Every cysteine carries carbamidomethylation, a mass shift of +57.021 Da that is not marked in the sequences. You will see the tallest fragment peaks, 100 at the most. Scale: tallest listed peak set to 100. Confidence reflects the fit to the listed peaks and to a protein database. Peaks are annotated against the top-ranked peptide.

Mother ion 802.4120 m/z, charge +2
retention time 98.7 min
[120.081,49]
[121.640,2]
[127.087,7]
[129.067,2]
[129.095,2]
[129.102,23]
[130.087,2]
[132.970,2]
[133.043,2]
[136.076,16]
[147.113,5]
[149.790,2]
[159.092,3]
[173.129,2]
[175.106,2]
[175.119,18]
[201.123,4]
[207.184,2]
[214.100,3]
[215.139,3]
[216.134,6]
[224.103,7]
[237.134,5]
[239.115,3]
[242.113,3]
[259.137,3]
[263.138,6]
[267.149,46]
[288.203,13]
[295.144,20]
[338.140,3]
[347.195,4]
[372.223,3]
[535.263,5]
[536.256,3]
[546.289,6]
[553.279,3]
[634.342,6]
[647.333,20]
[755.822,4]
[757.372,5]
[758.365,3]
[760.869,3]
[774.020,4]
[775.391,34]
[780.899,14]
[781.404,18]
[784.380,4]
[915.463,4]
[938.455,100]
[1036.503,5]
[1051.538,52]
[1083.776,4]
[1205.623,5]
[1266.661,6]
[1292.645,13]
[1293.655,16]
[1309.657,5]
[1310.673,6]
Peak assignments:
m/z 175.119: y1 +R
m/z 288.203: y2 +L
m/z 546.289: y4 +EE
m/z 647.333: y5 +T
m/z 775.391: y6 +Q
m/z 938.455: y7 +Y
m/z 1051.538: y8 +I
m/z 1266.661: y10 +SK
m/z 553.279: b4
m/z 757.372: y6-H2O
m/z 758.365: y6-NH3
m/z 535.263: b4-H2O
m/z 536.256: b4-NH3
m/z 216.134: SK internal
m/z 120.081: imm. F
m/z 136.076: imm. Y
Sequence: (+43.01)-FFSKIYQTEELR (0.90) / FFSK(+43.01)IYQTEELR (0.10)
Positional isomers that this scan does not fully resolve.
Molecular formula: C74H110N18O22 | Precursor error: +3.3 ppm | Species: Homo sapiens

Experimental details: Species sampled: Homo sapiens. Sample conditions: strain: LoVo. Protein digestion was performed with trypsin. For these spectra the fragmentation method was HCD.